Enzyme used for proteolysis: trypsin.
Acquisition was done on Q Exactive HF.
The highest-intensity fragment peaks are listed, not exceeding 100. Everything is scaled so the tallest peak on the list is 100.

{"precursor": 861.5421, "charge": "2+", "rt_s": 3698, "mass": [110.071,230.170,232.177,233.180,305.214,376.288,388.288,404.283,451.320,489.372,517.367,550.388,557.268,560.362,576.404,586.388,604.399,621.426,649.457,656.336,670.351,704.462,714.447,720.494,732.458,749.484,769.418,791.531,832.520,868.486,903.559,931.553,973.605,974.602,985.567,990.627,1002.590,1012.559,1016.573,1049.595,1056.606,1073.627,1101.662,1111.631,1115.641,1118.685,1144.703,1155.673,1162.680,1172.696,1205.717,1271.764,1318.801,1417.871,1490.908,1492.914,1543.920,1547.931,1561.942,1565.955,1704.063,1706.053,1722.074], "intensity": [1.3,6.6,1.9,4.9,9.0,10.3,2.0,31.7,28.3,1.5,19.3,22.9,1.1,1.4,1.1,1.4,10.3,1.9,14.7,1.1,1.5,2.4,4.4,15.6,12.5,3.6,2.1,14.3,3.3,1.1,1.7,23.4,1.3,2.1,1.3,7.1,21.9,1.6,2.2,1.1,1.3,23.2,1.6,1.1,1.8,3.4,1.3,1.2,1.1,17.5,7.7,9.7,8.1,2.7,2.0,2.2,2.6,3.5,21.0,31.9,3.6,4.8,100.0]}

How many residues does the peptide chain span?
Its length is 11 residues.

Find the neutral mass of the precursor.
In daltons, 1721.070, from (m/z − 1.00728) × 2.

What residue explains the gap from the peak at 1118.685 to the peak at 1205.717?
The spacing comes out at 87.032. That corresponds to serine (S), residue mass 87.032.

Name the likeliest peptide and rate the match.
[+304.2071]-VLSQQAAAVVK[+304.2071], probability 0.99

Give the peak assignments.
305.214 = tag ion; 376.288 = a1; 404.283 = b1; 451.320 = y1; 489.372 = a2; 517.367 = b2; 550.388 = y2; 576.404 = a3; 586.388 = b3-H2O; 604.399 = b3; 649.457 = y3; 704.462 = a4; 714.447 = b4-H2O; 720.494 = y4; 732.458 = b4; 791.531 = y5; 903.559 = a6; 931.553 = b6; 973.605 = y7-NH3; 974.602 = a7; 985.567 = b7-NH3; 990.627 = y7; 1002.590 = b7; 1056.606 = b8-NH3; 1073.627 = b8; 1101.662 = y8-NH3; 1118.685 = y8; 1144.703 = a9; 1155.673 = b9-NH3; 1172.696 = b9; 1205.717 = y9; 1271.764 = b10; 1318.801 = y10; 1722.074 = p

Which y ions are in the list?
y1, y2, y3, y4, y5, y7, y8, y9 and y10.